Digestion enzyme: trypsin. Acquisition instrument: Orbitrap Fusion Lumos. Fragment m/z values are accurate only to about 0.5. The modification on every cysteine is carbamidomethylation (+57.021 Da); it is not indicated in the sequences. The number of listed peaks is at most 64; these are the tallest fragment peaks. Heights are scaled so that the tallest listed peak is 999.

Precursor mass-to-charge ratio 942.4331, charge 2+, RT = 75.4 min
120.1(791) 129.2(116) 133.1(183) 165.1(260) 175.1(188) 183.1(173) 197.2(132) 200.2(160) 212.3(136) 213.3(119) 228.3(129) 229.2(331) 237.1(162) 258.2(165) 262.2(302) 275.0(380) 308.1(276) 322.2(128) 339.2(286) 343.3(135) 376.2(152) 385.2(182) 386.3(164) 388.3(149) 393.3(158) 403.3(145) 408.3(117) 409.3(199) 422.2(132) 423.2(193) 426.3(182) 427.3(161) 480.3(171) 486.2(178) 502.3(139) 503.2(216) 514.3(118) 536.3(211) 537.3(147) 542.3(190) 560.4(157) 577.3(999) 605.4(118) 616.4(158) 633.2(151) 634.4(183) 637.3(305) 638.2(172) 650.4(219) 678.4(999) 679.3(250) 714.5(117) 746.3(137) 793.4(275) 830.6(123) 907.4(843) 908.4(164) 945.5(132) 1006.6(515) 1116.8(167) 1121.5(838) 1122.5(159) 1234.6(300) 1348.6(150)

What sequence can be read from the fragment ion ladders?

The 2+ precursor ion, m/z 942.4331, has neutral mass 1882.852 Da.

y ladder (C-terminus first), start = water + proton (19.018):
y1 175.1: +156.1 = R
y2 262.2: +87.1 = S
y3 409.3: +147.1 = F
y4 480.3: +71.0 = A
y5 577.3: +97.0 = P
y6 678.4: +101.1 = T
y7 793.4: +115.0 = D
y8 907.4: +114.0 = N
y9 1006.6: +99.2 = V
y10 1121.5: +114.9 = D
y11 1234.6: +113.1 = L/I
y12 1348.6: +114.0 = N
The gap from the last y ion to the whole peptide (MH+) is 535.3, which corresponds to a stretch of undetermined residues

From the N-terminus, the b series, with one proton (1.007) as its origin:
b2 229.2: +228.2 = possibly D + L/I, or E + V, or M + P, or N + N (order not shown)
b3 376.2: +147.0 = F
b4 536.3: +160.1 = C(+57.02)
b5 650.4: +114.1 = N

That gives [228.2 Da]FCNLDVNDTPAFSR; these steps do not settle the rest. I and L are not distinguished.

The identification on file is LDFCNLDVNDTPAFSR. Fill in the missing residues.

- LD: calculated 228.111, observed 228.2
Total: 1882.852 Da calculated, 1882.852 Da from the precursor.

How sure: almost certain, 99%
Explained peaks: y1 175.1, y2 262.2, y3 409.3, y4 480.3, y5 577.3, y6 678.4, y7 793.4, y8 907.4, y9 1006.6, y10 1121.5, y11 1234.6, y12 1348.6, b2 229.2, b3 376.2, b4 536.3, b5 650.4, y5-17 560.4, b5-17 633.2, b6-17 746.3, imm(F) 120.1, y6 13C 679.3, y8 13C 908.4, y10 13C 1122.5